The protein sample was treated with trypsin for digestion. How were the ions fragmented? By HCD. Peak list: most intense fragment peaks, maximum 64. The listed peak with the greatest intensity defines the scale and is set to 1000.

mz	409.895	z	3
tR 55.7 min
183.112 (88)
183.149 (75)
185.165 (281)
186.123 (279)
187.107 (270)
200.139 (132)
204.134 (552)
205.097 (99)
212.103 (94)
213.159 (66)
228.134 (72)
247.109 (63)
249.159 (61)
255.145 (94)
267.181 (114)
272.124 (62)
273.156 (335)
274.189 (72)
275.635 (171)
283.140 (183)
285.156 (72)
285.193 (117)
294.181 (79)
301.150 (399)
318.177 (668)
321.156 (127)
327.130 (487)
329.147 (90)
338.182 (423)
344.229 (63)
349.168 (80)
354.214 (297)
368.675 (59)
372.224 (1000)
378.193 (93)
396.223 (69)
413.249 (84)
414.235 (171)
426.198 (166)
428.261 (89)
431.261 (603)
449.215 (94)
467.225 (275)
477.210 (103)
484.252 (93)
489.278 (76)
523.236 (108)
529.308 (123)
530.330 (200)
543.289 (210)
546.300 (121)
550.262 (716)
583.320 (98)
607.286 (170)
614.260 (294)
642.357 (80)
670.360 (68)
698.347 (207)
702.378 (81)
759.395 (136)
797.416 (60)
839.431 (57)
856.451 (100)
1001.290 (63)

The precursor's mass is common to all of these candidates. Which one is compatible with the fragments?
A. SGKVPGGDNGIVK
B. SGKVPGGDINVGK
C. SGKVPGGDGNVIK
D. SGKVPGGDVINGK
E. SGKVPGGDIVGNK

D; SGKVPGGDVINGK. Per candidate, the matched b and y ions number 8 for A, 9 for B, 9 for C, 12 for D and 9 for E.

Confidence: 99%
What each peak is:
mz,ion
372.22,b4
318.18,y3
431.26,y4
204.13,y2
327.13,PGGD internal
301.15,y3-NH3
273.16,b3
354.21,b4-H2O
185.17,VI-CO internal
186.12,y2-H2O
187.11,y2-NH3
698.35,b8
530.33,y5
414.24,y4-NH3
426.20,PGGDV internal
759.40,y8
200.14,IN-CO internal
285.19,GKV internal
856.45,y9
583.32,b7
255.15,b3-H2O
212.10,PGG internal
329.15,GGDV internal
413.25,y4-H2O
702.38,y7
285.16,ING internal
228.13,IN internal
213.16,VI internal
344.23,a4
272.12,GDV internal
797.42,b9
839.43,y9-NH3